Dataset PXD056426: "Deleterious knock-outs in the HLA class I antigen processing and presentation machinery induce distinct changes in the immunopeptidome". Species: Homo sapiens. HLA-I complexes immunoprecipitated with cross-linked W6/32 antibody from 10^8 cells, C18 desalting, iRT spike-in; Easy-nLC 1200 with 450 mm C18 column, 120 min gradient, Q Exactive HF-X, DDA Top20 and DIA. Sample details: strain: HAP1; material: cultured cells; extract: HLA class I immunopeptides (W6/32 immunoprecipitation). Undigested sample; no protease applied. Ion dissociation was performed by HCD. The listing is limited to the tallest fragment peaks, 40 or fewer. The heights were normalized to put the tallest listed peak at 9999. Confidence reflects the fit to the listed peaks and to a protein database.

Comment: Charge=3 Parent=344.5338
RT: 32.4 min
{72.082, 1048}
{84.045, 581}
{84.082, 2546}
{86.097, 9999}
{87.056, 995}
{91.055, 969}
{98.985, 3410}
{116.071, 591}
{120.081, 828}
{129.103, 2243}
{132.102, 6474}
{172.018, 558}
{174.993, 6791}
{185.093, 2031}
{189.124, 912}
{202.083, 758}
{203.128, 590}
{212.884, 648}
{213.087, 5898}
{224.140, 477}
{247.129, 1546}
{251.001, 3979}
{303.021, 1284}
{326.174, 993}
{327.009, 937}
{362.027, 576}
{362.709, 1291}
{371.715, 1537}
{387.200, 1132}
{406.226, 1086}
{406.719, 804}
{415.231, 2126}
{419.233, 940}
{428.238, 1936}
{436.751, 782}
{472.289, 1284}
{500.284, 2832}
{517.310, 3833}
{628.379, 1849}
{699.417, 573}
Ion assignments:
y1: 132.10
b3: 387.20
b4: 500.28
b5: 628.38
b6^2: 371.72
b7^2: 415.23
b6-H2O^2: 362.71
b7-H2O^2: 406.23
b7-NH3^2: 406.72
a4: 472.29
imm(E-H2O): 84.05
imm(K-NH3): 84.08
imm(L/I): 86.10
imm(N): 87.06
Sequence: RETLKNSAL
Match confidence: confident
PTMs: none; Calculated monoisotopic mass: 1030.5771 Da; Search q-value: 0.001; Taxon: Homo sapiens